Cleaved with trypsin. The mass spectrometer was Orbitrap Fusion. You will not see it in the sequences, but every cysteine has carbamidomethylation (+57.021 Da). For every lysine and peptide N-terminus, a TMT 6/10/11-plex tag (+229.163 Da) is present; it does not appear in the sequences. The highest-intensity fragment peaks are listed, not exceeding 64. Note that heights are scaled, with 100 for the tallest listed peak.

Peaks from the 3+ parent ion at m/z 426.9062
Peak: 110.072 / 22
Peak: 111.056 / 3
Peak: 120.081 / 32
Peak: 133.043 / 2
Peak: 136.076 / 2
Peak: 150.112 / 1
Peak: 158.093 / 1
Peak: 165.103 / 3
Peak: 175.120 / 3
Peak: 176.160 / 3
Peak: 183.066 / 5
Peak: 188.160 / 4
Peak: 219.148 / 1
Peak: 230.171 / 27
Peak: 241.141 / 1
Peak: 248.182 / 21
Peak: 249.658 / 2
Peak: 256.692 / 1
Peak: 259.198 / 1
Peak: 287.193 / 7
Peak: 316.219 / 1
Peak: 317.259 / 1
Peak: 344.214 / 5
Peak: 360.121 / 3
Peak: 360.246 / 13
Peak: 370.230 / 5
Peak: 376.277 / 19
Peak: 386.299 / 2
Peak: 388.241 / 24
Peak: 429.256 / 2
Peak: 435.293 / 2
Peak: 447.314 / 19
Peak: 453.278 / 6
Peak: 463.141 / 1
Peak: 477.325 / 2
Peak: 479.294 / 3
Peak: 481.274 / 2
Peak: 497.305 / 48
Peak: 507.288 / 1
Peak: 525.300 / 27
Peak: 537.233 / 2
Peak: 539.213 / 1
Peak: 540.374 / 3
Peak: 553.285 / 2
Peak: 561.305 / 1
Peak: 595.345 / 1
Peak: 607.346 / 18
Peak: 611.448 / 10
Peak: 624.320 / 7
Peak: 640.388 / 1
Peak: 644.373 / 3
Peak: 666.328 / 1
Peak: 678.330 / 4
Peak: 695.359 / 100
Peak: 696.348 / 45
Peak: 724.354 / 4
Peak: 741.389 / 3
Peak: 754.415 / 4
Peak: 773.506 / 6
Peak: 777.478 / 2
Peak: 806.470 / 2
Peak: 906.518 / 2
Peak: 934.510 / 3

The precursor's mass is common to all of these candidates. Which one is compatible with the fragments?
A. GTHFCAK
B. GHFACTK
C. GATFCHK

A. Compare the matched b and y ions: 7 for A, 3 for B and 2 for C.

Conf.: firm, 99%
Assigned peaks: 497.305 a(3), 120.081 immonium F, 525.300 b(3), 230.171 tag ion, 388.241 b(2), 110.072 immonium H, 447.314 y(2), 376.277 y(1), 607.346 y(3), 360.246 a(2), 287.193 b(1), 370.230 b(2)-18, 754.415 y(4), 133.043 immonium C(cam), 507.288 b(3)-18, 259.198 a(1)